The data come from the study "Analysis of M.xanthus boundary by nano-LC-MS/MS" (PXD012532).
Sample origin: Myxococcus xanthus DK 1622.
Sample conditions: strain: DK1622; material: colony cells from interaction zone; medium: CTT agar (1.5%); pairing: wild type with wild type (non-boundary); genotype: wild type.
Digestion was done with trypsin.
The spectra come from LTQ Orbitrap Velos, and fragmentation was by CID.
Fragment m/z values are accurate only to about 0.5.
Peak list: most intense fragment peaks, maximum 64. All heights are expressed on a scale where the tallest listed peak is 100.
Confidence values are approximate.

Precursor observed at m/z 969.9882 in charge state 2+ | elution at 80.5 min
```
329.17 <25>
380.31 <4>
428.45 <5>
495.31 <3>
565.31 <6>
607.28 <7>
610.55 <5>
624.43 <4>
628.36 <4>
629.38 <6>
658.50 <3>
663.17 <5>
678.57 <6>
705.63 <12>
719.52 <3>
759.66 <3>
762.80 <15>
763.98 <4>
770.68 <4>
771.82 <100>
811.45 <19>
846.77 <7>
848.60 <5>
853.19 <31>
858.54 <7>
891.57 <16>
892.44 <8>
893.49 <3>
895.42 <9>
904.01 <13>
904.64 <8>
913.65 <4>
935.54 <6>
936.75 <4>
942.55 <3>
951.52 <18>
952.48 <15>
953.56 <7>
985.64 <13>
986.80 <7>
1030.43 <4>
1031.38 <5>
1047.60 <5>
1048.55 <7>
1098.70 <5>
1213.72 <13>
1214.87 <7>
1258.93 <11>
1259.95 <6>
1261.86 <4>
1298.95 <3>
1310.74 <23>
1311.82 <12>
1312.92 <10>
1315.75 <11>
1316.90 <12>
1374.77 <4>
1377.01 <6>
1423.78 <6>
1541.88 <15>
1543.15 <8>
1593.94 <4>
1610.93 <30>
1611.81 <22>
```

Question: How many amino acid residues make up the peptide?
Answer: A total of 18 residues.

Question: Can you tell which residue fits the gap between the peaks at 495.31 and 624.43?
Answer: The gap equals 129.12 and corresponds to glutamate (E), which has a residue mass of 129.04.

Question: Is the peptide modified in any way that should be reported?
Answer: No, there is none to report.

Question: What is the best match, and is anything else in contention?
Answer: FSYPEGPNGVNVLHVPVN (confidence 99%)

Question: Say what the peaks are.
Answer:
- y3, 329.17
- b3-H2O, 380.31
- y4, 428.45
- b4, 495.31
- y5, 565.31
- b5-NH3, 607.28
- b5, 624.43
- y13++, 658.50
- y6, 678.57
- y15++, 771.82
- y16++, 853.19
- y8, 891.57
- b8, 892.44
- b8 M+1, 893.49
- b17++, 904.01
- b10-H2O, 1030.43
- y10, 1047.60
- b10, 1048.55
- y12, 1258.93
- y12 M+1, 1259.95
- y13, 1315.75
- y13 M+1, 1316.90
- b13, 1374.77
- y15, 1541.88
- b15-NH3, 1593.94
- b15, 1610.93
- b15 M+1, 1611.81

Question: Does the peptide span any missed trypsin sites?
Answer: Count: 0.